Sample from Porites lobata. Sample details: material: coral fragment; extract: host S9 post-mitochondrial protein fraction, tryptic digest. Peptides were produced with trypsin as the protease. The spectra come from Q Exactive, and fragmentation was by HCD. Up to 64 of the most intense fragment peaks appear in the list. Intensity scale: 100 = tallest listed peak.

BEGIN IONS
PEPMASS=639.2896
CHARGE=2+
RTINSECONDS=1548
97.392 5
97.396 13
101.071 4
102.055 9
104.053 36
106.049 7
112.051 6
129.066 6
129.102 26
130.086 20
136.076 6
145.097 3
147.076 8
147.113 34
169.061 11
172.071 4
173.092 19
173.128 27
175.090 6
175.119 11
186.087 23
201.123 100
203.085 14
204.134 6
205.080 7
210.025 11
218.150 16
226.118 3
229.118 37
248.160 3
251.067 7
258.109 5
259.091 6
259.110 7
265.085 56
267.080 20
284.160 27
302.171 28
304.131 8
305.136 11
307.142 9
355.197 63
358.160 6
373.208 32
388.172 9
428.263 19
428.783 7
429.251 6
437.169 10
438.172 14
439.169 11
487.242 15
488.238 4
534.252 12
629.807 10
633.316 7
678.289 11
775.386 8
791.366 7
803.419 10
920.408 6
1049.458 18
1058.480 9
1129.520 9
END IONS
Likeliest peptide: VEEELNEQC[+57.0215]K (confidence 0.99)
Calculated mass: 1276.5605 Da; Explained intensity: 30%; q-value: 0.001; Source protein: 14-3-3 domain-containing protein (PLOB_00041220, A0ABN8PBL3); Residues: 345-354; Species: Porites lobata; Residues whose order the peaks leave open: V1-E2, N6-Q8
Peak labels: 101.071 = Imm-Q | 102.055 = Imm-E | 129.102 = y1-18 | 130.086 = y1-17 | 147.113 = y1 | 201.123 = a2 | 229.118 = b2 | 307.142 = y2 | 358.160 = b3 | 678.289 = y5 | 791.366 = y6 | 920.408 = y7 | 1049.458 = y8